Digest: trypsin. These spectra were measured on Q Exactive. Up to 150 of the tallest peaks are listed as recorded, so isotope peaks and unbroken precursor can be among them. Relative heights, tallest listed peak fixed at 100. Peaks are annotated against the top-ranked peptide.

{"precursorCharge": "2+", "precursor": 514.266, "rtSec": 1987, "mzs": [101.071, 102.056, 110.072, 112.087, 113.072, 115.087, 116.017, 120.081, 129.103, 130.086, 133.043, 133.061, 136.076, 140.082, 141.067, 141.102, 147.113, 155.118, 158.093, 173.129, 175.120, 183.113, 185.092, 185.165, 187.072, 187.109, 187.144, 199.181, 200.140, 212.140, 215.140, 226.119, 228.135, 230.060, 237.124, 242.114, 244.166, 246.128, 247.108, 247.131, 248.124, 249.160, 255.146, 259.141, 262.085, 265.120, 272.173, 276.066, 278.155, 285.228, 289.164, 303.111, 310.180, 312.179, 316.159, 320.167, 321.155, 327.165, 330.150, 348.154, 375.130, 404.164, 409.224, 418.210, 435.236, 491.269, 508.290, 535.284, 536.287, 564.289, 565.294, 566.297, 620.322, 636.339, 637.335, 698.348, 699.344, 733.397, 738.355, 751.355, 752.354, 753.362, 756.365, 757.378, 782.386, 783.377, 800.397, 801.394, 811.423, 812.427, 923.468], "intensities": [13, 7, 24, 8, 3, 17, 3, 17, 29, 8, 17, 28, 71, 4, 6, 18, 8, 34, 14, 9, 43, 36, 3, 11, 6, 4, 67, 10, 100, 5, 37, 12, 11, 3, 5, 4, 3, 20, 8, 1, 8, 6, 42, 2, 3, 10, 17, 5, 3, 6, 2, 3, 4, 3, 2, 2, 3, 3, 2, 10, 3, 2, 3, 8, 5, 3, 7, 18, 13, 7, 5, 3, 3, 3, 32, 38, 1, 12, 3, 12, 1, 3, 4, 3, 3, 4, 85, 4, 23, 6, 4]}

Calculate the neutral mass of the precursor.
That works out to 1026.517 Da: (m/z − 1.00728) × 2.

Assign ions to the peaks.
175.120: y1; 272.173: y2; 435.236: y3; 637.335: y5; 800.397: y6; 228.135: b2; 756.365: b6; 158.093: y1-NH3; 255.146: y2-NH3; 418.210: y3-NH3; 782.386: y6-H2O; 783.377: y6-NH3; 738.355: b6-H2O; 200.140: a2; 112.087: Imm-R-NH3; 136.076: Imm-Y; 801.394: y6+i

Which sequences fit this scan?
NIYTTYPR
Match probability: 95%
Other possibilities: n/a

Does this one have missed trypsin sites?
None present.